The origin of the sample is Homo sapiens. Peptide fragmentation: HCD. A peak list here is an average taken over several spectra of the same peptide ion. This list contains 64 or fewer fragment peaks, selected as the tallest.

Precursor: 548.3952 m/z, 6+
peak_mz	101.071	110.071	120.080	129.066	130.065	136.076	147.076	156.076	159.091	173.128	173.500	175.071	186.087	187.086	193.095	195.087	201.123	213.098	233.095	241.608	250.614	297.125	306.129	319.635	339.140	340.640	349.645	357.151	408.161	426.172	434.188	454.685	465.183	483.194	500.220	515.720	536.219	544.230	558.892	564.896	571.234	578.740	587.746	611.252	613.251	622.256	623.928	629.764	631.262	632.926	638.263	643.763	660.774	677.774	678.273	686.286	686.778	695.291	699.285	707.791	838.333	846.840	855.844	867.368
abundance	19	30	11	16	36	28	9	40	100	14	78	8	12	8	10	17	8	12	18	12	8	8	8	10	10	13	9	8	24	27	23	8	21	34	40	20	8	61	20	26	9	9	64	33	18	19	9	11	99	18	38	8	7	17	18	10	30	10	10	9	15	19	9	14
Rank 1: HGSGSGQSSGFGHHESSSWQSSGYTQHGSGSGH, 0.99
PTMs: none
Share of listed intensity explained: 70%
Bond coverage: 18 of 32
Protein: Hornerin (HRNR, Q86YZ3)
Peak identities:
immonium Q	101.07
immonium H	110.07
immonium F	120.08
immonium Y	136.08
internal-SS-CO	147.08
y1	156.08
immonium W	159.09
internal-SS	175.07
internal-GQ	186.09
b2	195.09
y2	213.10
b6-H2O++	233.10
b7-H2O++	297.13
b7++	306.13
y7++	319.64
b4	339.14
b8-H2O++	340.64
b8++	349.65
y4	357.15
b5-H2O	408.16
b5	426.17
y9++	434.19
b6-H2O	465.18
b6	483.19
y10++	515.72
y11++	544.23
y12-H2O++	578.74
y12++	587.75
b7	611.25
y13-H2O++	622.26
y13++	631.26
b19+++	632.93
y7	638.26
b14++	660.77
y14-H2O++	686.29
y14-NH3++	686.78
y14++	695.29
b18-H2O++	846.84
b18++	855.84
y9	867.37